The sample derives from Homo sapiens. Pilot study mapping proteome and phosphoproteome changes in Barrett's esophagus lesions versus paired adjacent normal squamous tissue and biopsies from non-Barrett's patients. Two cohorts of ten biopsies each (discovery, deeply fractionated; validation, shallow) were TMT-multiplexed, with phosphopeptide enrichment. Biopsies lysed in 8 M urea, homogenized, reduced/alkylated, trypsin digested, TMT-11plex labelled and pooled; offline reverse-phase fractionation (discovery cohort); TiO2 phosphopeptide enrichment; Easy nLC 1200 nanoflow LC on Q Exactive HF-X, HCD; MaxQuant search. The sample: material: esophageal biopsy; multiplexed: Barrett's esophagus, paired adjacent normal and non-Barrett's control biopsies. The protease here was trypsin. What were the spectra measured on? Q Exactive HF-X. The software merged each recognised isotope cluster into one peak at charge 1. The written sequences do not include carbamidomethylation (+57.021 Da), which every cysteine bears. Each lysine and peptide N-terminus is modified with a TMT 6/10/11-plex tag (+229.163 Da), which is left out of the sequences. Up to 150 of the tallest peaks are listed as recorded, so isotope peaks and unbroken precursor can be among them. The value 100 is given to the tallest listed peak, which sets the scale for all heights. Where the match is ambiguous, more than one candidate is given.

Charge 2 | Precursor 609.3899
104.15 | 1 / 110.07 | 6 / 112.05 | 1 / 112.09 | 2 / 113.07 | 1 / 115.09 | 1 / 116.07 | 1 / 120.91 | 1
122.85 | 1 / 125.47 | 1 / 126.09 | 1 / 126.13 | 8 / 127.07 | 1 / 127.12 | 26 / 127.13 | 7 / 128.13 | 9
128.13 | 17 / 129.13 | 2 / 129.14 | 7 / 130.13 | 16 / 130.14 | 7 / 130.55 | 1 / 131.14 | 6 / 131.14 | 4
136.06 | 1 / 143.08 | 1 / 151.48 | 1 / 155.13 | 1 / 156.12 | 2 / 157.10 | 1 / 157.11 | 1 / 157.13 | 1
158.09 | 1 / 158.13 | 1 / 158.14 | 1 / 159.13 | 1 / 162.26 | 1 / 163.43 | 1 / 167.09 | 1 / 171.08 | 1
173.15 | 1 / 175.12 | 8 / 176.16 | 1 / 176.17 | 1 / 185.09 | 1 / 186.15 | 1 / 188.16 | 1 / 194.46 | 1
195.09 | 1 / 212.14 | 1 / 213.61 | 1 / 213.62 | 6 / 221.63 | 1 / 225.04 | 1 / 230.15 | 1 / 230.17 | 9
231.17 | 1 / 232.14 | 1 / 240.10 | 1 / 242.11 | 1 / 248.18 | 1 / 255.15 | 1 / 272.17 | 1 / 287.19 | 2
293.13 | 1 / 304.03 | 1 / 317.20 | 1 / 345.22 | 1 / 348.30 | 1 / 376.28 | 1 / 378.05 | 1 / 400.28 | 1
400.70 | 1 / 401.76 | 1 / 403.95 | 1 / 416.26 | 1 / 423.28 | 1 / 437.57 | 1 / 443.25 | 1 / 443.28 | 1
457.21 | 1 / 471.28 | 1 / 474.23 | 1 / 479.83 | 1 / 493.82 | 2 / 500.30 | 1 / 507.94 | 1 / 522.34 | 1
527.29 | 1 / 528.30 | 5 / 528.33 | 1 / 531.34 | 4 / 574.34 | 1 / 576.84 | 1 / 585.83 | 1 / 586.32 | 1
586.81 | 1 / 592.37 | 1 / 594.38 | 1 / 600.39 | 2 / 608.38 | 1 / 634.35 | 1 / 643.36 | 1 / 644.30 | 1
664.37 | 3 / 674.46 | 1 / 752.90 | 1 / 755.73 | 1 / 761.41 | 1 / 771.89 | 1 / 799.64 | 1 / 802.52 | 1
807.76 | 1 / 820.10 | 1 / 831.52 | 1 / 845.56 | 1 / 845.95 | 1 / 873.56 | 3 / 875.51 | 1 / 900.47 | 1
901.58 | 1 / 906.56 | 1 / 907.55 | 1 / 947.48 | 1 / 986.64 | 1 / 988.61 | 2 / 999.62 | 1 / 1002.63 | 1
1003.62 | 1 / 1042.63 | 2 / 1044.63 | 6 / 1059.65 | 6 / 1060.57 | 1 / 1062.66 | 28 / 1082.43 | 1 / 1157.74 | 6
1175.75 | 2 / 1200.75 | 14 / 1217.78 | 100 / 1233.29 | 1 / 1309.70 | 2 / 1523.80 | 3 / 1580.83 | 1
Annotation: y1 = 175.12, y2 = 232.14, y3 = 345.22, y4 = 416.26, y6 = 901.58, b1 = 317.20, b2 = 674.46, b3 = 802.52, b4 = 873.56, b5 = 986.64, b5^2 = 493.82, b6^2 = 522.34, y1-18 = 157.11, y1-17 = 158.09, y5-17 = 527.29, a4 = 845.56, p-18^2 = 600.39, p = 1217.78, immonium R-17 = 112.09, intact tag = 230.17, reporter ion = 126.13, reporter ion = 127.12, reporter ion = 127.13, reporter ion = 128.13, reporter ion = 128.13, reporter ion = 129.13, reporter ion = 129.14, reporter ion = 130.13, reporter ion = 130.14, reporter ion = 131.14, reporter ion = 131.14, intact tag 13C = 231.17
ID: SKQALGR
Assignment confidence: 0.90
Modifications: only the fixed ones
Formula: C47[13C]8H98N14[15N]2O14
Mass error: -0.4 ppm
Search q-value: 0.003
Protein match: NHP2-like protein 1 (SNU13, P55769)
Species: Homo sapiens